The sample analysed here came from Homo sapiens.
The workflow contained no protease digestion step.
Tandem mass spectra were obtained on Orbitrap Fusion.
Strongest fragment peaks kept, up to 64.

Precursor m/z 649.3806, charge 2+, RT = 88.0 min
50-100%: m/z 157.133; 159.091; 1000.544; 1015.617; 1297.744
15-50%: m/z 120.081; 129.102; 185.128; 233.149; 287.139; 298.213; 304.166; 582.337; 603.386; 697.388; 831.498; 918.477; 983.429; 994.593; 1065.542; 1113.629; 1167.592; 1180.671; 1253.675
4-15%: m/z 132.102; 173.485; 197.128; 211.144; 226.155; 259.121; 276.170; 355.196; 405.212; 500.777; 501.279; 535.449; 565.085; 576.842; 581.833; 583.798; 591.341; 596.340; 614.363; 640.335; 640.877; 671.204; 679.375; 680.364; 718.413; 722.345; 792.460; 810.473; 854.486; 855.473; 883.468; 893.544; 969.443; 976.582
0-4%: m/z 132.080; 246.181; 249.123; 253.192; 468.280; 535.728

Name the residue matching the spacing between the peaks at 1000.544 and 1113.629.
The two peaks differ by 113.085; this matches leucine or isoleucine (L/I), residue mass 113.084.

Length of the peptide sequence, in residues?
11 residues in total.

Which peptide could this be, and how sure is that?
AILPKELQTWV [0.99]

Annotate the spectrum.
* 304.17 = y2 +WV
* 405.21 = y3 +T
* 1000.54 = y8
* 500.78 = y8^2
* 1113.63 = y9 +L
* 185.13 = b2 +AI
* 298.21 = b3 +L
* 893.54 = b8
* 994.59 = b9 +T
* 1180.67 = b10 +W
* 976.58 = b9-H2O
* 581.83 = b10-H2O^2
* 157.13 = a2
* 1297.74 = precursor
* 355.20 = internal PKE
* 468.28 = internal LPKE
* 596.34 = internal PKELQ
* 697.39 = internal PKELQT
* 159.09 = immonium W

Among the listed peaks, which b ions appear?
b2, b3, b8, b9 and b10.

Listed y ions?
y2, y3, y8 and y9.

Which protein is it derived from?
Zinc finger protein 24 (ZNF24, P17028), residues 102 to 112.

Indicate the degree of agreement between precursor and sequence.
Calculation gives m/z 649.3794, hence an error of +1.9 ppm.